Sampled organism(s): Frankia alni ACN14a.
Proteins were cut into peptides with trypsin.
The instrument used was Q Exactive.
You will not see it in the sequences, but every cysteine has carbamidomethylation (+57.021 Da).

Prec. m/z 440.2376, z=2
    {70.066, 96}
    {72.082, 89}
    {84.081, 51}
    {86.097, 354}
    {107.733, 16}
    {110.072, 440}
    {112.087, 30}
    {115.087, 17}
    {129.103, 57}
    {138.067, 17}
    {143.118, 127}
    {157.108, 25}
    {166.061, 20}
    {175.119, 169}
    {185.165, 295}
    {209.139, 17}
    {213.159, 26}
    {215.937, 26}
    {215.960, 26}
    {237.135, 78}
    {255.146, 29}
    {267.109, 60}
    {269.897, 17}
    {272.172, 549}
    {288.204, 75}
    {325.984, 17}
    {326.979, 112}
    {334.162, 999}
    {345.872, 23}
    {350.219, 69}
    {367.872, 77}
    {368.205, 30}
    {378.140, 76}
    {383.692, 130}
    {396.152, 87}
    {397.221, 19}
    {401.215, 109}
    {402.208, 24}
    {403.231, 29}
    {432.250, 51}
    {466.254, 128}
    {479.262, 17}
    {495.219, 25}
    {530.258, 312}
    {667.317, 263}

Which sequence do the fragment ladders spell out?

The 2+ precursor at m/z 440.2376 corresponds to a neutral mass of 878.461 Da.

In the y series, reading runs from the C-terminus and begins at water plus a proton (19.018):
y1 175.119: +156.101 = R
y2 272.172: +97.053 = P
y3 401.215: +129.043 = E
y4 530.258: +129.043 = E
y5 667.317: +137.059 = H
What is left from the last y ion to MH+: 212.15 = tentatively L/I + V, order unknown

Start at 1.007 (a proton) and follow the b series from the N-terminus:
b2 213.159: +212.152 = tentatively L/I + V, order unknown
b3 350.219: +137.060 = H
b4 479.262: +129.043 = E
Gap from the last b ion to MH+ - H2O: 382.20 = a gap, not read here

These steps get as far as {212.152}HEEPR, leaving the gaps open.

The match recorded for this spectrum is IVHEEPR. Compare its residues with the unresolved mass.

IV weighs 212.152, for the gap of 212.152.
The peptide's calculated mass is 878.461 Da.

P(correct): 99%
Peak assignments: 175.12 = y1 +R, 272.17 = y2 +P, 401.22 = y3 +E, 530.26 = y4 +E, 667.32 = y5 +H, 334.16 = y5²⁺, 383.69 = y6²⁺ +V, 213.16 = b2 +IV, 350.22 = b3 +H, 479.26 = b4 +E, 157.11 = y1-H2O, 255.15 = y2-NH3, 185.17 = a2, 209.14 = internal-VH-CO, 237.14 = internal-VH, 267.11 = internal-HE, 378.14 = internal-HEE-H2O, 396.15 = internal-HEE, 495.22 = internal-VHEE, 70.07 = imm. P, 72.08 = imm. V, 86.10 = imm. L/I, 110.07 = imm. H, 112.09 = imm. R-NH3